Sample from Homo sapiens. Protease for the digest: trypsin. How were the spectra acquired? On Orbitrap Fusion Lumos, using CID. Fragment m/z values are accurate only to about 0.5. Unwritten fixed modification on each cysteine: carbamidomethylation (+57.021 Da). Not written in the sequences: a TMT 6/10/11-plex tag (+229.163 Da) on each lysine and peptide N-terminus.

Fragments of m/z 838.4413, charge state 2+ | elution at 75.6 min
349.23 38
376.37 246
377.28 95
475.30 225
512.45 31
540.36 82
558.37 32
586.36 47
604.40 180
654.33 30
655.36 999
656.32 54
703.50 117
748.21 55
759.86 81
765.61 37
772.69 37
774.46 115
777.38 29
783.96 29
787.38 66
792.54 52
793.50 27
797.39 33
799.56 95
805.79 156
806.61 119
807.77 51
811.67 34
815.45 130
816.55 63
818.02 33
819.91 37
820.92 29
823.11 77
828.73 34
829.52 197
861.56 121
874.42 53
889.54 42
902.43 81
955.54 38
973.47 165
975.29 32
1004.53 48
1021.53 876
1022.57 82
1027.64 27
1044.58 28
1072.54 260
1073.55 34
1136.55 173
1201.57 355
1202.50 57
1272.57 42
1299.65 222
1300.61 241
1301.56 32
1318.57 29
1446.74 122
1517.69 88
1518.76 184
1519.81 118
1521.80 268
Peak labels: 349.23 is a1, 376.37 is y1, 377.28 is b1, 475.30 is y2, 512.45 is a2, 540.36 is b2, 586.36 is y3-H2O, 604.40 is y3, 655.36 is b3, 656.32 is b3 isotope, 703.50 is y4, 774.46 is y5, 787.38 is a4, 797.39 is b4-H2O, 815.45 is b4, 816.55 is b4 isotope, 829.52 is precursor-H2O++, 861.56 is y6, 874.42 is a5, 902.43 is b5, 955.54 is b6-H2O, 973.47 is b6, 1004.53 is y7-NH3, 1021.53 is y7, 1022.57 is y7 isotope, 1044.58 is a7, 1072.54 is b7, 1073.55 is b7 isotope, 1136.55 is y8, 1201.57 is b8, 1202.50 is b8 isotope, 1272.57 is a9, 1299.65 is y9, 1300.61 is b9, 1301.56 is b9 isotope
Best hit: FYDCSAVEVK
ID confidence: 99%
Elemental formula: C70[13C]8H120N14[15N]2O22S | Precursor mass error: -0.7 ppm | Explained intensity: 74% | Bonds covered: 9 of 9 | Taxon: Homo sapiens | Measured neutral mass: 1674.868 Da | Stretches of unproven order: none